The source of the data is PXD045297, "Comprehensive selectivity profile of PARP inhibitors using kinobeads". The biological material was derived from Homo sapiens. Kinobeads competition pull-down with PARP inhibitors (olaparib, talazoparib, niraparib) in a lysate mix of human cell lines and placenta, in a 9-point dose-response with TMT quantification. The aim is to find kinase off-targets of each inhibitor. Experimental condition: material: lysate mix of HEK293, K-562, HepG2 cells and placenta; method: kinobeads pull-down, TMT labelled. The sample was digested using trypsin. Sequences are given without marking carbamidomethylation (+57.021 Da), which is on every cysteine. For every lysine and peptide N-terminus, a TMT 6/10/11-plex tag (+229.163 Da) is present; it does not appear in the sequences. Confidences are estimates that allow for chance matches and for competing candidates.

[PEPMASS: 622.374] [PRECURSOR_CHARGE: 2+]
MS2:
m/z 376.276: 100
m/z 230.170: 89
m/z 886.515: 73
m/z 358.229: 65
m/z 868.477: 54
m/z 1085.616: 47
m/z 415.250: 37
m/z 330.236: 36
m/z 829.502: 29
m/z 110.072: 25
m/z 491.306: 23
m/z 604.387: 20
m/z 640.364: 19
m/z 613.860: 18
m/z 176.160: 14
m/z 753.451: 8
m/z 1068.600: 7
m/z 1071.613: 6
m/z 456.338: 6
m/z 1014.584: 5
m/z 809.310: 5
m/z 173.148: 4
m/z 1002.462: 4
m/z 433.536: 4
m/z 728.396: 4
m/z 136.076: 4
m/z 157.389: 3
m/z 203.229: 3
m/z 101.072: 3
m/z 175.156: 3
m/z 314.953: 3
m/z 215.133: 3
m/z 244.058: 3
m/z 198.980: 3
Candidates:
* QGPQIDK, probability 0.95
Molecular formula: C49[13C]8H96N12[15N]2O16; Calculated mass: 1242.7338 Da; Explained intensity: 79%; Bonds covered: 5 of 6; Precursor neutral mass: 1242.733 Da; Order not shown by the fragments: P3-Q4
Peak annotations: y1 +K at 376.276, y2 +D at 491.306, y3 +I at 604.387, y5 +PQ at 829.502, y6 +G at 886.515, b1 +Q at 358.229, b2 +G at 415.250, b4 +PQ at 640.364, b5 +I at 753.451, b6 +D at 868.477, a1 at 330.236, precursor-NH3²⁺ at 613.860, immonium Q at 101.072, intact tag at 230.170